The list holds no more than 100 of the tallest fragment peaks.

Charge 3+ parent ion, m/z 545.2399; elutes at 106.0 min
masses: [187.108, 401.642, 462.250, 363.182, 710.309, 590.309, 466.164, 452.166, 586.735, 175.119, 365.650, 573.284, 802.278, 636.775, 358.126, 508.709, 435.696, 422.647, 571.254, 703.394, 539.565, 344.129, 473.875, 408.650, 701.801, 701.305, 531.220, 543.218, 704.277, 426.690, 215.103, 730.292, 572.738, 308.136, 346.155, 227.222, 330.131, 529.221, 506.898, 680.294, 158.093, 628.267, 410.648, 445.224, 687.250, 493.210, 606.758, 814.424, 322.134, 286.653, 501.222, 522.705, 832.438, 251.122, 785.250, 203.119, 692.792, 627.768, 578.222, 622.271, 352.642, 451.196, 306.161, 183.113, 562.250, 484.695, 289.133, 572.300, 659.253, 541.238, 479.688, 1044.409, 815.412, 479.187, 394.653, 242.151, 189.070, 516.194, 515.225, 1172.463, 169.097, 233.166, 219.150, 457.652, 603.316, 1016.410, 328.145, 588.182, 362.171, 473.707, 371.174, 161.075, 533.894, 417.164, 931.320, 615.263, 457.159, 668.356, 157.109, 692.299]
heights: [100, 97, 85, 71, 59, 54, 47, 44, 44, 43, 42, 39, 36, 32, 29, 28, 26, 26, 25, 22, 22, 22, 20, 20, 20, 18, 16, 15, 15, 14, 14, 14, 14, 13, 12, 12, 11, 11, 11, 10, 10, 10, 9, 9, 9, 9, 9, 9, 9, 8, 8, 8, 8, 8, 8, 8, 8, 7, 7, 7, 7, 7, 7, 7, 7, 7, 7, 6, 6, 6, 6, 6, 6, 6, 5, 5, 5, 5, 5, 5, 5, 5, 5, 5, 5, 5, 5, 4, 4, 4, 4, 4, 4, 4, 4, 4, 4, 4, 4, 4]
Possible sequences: none found

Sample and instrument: The sample analysed here came from Danio rerio. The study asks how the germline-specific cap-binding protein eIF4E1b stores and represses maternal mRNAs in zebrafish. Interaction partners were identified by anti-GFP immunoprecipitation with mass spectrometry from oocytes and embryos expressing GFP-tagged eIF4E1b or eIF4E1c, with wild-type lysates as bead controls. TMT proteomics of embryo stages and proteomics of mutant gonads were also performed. The digest was prepared with trypsin. Fragmentation technique: HCD.